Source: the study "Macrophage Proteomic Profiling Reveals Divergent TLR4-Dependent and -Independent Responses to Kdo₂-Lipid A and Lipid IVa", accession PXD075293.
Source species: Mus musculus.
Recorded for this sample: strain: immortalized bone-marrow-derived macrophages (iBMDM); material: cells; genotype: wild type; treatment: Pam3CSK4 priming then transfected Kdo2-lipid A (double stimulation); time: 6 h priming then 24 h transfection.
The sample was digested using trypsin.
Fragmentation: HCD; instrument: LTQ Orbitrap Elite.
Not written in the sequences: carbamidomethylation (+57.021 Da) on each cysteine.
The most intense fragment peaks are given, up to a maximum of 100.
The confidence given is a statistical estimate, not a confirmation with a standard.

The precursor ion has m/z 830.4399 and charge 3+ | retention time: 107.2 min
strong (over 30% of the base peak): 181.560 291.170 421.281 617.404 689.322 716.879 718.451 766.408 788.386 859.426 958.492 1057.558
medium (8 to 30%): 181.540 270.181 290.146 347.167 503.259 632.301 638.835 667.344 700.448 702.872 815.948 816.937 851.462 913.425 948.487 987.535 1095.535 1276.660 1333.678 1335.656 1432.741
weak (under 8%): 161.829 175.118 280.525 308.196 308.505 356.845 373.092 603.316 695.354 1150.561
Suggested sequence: LPPLPVTPGM(+15.99)EGAGVVVAVGEGVGDR
Confidence: 85%
Close rivals: PLPLPVTPGM(+15.99)EGAGVVVAVGEGVGDR, probability 15%
Two adjacent residues could be the other way round.
Modifications: oxidation on M10; Molecular formula: C109H181N29O35S; Theoretical neutral mass: 2488.2996 Da; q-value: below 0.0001; From protein: Synaptic vesicle membrane protein VAT-1 homolog (Vat1, Q62465); Location: 116-141; Neutral mass: 2488.298 Da; Order not fixed by the main ion series: L1-P3, P5-V6, P8-A13, G22-V23
Fragment annotation under the best match:
175.118	y1
270.181	int(VVA)
290.146	y2
308.196	b3
347.167	y3
421.281	b4
503.259	y5
617.404	b6
632.301	y6
689.322	y7
700.448	b7-H2O
718.451	b7
788.386	y8
859.426	y9
958.492	y10
1057.558	y11
1276.660	b13
1333.678	b14
1432.741	b15